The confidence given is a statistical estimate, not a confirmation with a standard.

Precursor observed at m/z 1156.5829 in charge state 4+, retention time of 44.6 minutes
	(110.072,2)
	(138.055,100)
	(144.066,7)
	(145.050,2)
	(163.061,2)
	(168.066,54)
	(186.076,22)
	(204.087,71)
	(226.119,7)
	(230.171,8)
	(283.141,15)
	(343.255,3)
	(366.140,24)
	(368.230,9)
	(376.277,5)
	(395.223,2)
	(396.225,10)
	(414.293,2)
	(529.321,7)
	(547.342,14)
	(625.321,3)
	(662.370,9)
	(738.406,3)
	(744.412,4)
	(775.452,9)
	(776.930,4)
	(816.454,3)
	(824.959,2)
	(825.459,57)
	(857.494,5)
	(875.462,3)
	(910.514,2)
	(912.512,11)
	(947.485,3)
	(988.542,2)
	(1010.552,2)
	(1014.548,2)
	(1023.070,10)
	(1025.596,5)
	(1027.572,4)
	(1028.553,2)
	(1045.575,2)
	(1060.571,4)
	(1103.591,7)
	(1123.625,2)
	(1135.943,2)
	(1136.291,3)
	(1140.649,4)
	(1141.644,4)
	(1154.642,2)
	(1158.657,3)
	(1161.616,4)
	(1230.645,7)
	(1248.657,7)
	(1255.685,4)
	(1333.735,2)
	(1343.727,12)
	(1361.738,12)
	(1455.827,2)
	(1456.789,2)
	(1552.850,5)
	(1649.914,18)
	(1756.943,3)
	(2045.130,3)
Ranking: no confident match
Observed mass: 4622.302 Da

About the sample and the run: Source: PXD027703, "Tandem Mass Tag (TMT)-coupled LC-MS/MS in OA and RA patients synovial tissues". The sample was prepared from Homo sapiens. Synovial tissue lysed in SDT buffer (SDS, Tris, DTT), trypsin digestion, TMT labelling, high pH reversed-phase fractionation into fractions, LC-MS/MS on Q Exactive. The protein sample was treated with trypsin for digestion. Tandem mass spectra were obtained on Q Exactive by means of HCD fragmentation.